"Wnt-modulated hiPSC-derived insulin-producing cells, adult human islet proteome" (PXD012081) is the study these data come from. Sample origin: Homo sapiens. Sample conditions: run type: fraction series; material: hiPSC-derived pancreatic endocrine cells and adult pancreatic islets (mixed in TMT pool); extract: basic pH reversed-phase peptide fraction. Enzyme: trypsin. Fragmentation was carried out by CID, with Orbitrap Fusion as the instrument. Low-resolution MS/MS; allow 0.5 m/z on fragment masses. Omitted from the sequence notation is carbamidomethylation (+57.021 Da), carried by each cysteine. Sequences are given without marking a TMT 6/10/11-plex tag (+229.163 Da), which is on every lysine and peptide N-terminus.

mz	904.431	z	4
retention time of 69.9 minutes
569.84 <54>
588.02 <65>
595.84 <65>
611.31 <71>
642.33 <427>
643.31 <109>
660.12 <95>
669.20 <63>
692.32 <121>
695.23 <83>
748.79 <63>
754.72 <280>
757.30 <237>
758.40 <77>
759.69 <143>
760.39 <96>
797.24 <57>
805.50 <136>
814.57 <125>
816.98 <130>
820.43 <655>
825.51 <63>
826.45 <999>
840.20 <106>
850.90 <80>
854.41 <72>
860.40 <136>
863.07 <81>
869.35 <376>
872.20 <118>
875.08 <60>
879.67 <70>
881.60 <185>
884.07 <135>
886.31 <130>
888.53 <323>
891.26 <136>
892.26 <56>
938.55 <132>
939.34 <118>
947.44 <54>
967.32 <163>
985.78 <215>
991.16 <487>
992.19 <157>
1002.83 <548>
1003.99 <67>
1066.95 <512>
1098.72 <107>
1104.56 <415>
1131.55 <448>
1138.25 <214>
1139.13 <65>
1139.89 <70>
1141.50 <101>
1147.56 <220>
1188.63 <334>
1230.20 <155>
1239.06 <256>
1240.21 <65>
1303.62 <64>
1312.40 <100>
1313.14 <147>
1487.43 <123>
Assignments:
642.33	y5
757.30	y6 +D
991.16	y8 +SM(ox)
1138.25	y9 +F
569.84	y9++
595.84	b6++
660.12	b7++ +Q
695.23	b8++ +A
759.69	b9++ +E
816.98	b10++ +N
881.60	b11++ +E
967.32	b13++ +DG
1002.83	b14++ +A
1066.95	b15++ +Q
1131.55	b16++ +E
1188.63	b17++ +N
1239.06	b18++ +T
1312.40	b19++ +F
1487.43	b22++ +SM(ox)D
886.31	y7-H2O
1139.89	y20-H2O++
1303.62	b19-H2O++
643.31	y5 isotope
758.40	y6 isotope
992.19	y8 isotope
1139.13	y9 isotope
Leading candidate: VYPEKDQAENEDGAQENTFSM(ox)DPQLER (0.99)
Theoretical neutral mass: 3613.6884 Da
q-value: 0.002
Species: Homo sapiens
Peptide ends: one end was not made by the enzyme
Order taken from the database: V1-D6, D12-G13, S20-M21, P23-R27